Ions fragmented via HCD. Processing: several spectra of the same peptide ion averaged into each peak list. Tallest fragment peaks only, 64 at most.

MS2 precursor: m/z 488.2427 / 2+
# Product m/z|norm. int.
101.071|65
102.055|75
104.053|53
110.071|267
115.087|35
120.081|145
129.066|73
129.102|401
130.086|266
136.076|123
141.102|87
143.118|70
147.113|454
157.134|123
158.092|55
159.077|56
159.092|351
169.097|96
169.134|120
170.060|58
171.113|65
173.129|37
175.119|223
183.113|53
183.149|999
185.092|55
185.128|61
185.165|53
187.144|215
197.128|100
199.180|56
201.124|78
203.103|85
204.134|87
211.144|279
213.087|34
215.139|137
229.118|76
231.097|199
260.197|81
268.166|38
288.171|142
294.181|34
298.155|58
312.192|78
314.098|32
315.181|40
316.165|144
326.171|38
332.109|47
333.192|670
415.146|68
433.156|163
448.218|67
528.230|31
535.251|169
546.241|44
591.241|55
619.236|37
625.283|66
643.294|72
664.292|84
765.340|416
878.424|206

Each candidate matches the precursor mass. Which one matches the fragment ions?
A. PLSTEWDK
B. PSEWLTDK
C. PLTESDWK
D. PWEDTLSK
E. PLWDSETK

Which one? C, PLTESDWK. A count of matched b and y ions gives 5 for A, 3 for B, 10 for C, 3 for D and 4 for E.

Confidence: 0.99
Peak labels:
m/z 102.06: immonium E
m/z 129.10: y1-H2O
m/z 130.09: y1-NH3
m/z 147.11: y1
m/z 159.09: immonium W
m/z 183.15: a2
m/z 187.14: internal LT-CO
m/z 197.13: internal LT-H2O
m/z 203.10: internal TE-CO
m/z 211.14: b2
m/z 213.09: internal TE-H2O
m/z 215.14: internal LT
m/z 231.10: internal TE
m/z 294.18: b3-H2O
m/z 312.19: b3
m/z 314.10: internal ESD-H2O
m/z 315.18: y2-H2O
m/z 316.17: y2-NH3
m/z 332.11: internal ESD
m/z 333.19: y2
m/z 433.16: internal TESD
m/z 448.22: y3
m/z 535.25: y4
m/z 625.28: b6-H2O
m/z 643.29: b6
m/z 664.29: y5
m/z 765.34: y6
m/z 878.42: y7